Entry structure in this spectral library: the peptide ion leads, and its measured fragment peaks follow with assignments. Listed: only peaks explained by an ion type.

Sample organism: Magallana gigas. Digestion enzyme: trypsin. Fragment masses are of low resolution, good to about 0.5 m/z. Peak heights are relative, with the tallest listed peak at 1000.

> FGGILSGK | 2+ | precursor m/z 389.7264
{147.1, 49} y1
{177.1, 126} a2
{204.2, 50} y2
{205.1, 349} b2
{262.2, 116} b3
{291.3, 215} y3
{375.3, 263} b4
{404.3, 602} y4
{405.3, 79} y4 iso1
{488.3, 120} b5
{517.3, 100} y5
{574.3, 1000} y6
{631.4, 767} y7
Match confidence: almost certain, 99%

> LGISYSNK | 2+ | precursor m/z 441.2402
{171.1, 115} b2
{261.2, 37} y2
{284.2, 112} b3
{348.3, 92} y3
{353.3, 51} b4-H2O
{356.3, 332} y6++
{371.3, 75} b4
{432.2, 318} parent-H2O++
{511.2, 258} y4
{512.3, 59} y4 iso1
{534.3, 92} b5
{535.4, 38} b5 iso1
{598.3, 1000} y5
{599.3, 250} y5 iso1
{711.4, 358} y6
{712.3, 129} y6 iso1
{768.4, 353} y7
{769.3, 133} y7 iso1
Match confidence: almost certain, 99%

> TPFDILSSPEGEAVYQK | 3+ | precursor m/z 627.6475
{438.3, 330} y3
{510.9, 1000} y9++
{537.3, 168} y4
{574.3, 142} b5
{597.6, 90} y11++
{608.4, 368} y5
{672.8, 269} b13++
{687.3, 172} b6
{722.5, 623} b14++
{737.5, 90} y6
{794.4, 233} y7
{843.5, 232} b8-H2O
{861.5, 222} b8
Match confidence: almost certain, 99%